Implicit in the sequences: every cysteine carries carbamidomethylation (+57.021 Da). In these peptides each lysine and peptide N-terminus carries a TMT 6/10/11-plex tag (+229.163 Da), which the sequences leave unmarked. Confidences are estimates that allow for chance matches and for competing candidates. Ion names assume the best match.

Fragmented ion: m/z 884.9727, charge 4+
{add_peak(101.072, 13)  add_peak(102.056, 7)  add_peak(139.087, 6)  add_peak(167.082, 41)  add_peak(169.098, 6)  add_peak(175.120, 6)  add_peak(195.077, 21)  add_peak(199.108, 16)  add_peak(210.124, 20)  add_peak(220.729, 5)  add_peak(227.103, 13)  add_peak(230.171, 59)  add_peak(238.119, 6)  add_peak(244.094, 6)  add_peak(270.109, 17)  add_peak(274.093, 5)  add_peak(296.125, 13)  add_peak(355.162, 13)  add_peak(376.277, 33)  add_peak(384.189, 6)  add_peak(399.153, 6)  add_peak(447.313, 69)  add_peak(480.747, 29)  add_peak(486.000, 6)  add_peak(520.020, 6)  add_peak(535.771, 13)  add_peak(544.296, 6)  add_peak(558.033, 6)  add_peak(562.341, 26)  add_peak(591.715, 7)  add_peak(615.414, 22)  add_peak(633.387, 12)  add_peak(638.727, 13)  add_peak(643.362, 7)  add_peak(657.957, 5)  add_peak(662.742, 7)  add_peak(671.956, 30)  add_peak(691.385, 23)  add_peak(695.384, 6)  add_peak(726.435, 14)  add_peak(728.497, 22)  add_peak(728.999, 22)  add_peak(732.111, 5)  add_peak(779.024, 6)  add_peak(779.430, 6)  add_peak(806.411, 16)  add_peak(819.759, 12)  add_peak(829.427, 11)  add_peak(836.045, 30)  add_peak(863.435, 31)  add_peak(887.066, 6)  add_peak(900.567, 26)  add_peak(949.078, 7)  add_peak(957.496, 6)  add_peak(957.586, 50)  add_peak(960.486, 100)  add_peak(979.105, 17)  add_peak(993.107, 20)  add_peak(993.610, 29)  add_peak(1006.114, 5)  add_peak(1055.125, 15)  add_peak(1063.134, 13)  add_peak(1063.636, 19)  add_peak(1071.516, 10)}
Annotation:
y1 376.277
y2 447.313
y3 562.341
y4 691.385
y5 806.411
y6 863.435
y7 960.486
y7 2+ 480.747
b5 2+ 615.414
b6 2+ 671.956
b7 2+ 728.497
b7 3+ 486.000
b8 2+ 779.024
b9 2+ 836.045
b10 2+ 900.567
b11 2+ 957.586
b11 3+ 638.727
b12 2+ 993.107
y8-NH3 1071.516
y8-H2O 2+ 535.771
b11-NH3 2+ 949.078
b14-H3PO4 2+ 1063.134
internal PE-CO 199.108
internal PE 227.103
internal NE 244.094
internal PGD 270.109
internal PEQ 355.162
internal PGDE 399.153
imm(Q) 101.072
imm(E) 102.056
tag ion 230.171
b7 2+ isotope 728.999
b12 2+ isotope 993.610
b14-H3PO4 2+ isotope 1063.636
Call: KKEGVILTNENAAS[Phospho]PEQPGDEDAK
ID confidence: high, 99%
Mods: phosphorylation on S14
Monoisotopic mass: 3535.8582 Da
Error: +1.0 ppm
Explained intensity: 73%
Backbone bonds with an ion: 15 of 23
Source protein: RNA cytosine C(5)-methyltransferase NSUN2 (Nsun2, Q1HFZ0)
Position in protein: 710-733
Measured neutral mass: 3535.862 Da
Residues the ladder does not order: K1-V5, A13-Q17

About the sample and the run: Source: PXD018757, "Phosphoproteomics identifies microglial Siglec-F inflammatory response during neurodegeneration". Species sampled: Mus musculus. Sample details: method: TMT labelled, phosphopeptide enrichment, LC-MS/MS. Peptides were generated by digestion with trypsin. Fragmentation mode: HCD.